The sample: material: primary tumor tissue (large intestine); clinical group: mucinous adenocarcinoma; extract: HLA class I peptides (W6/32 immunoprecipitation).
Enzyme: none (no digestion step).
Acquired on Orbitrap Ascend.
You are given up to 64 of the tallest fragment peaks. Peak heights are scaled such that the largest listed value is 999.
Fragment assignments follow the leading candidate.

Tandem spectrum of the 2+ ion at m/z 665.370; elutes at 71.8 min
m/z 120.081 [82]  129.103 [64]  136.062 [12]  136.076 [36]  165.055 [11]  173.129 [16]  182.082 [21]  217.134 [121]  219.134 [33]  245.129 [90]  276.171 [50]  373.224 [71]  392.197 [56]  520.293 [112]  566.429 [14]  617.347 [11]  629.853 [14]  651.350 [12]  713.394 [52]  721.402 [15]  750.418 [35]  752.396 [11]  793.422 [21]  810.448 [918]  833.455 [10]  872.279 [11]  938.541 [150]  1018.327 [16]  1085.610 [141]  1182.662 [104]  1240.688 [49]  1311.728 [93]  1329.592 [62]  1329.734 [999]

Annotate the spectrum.
y6 = 713.394, y7 = 810.448, y8 = 938.541, y9 = 1085.610, y10 = 1182.662, b2 = 245.129, b3 = 392.197, b4 = 520.293, b5 = 617.347, b10 = 1240.688, y7-NH3 = 793.422, a2 = 217.134, parent = 1329.734, int. FK = 276.171, int. PFK = 373.224, int. PPQRIE = 721.402, F immonium = 120.081

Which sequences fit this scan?
1) FPFKPPQRIEA - 99%

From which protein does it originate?
MAU2 chromatid cohesion factor homolog (MAU2, Q9Y6X3), residues 55 to 65.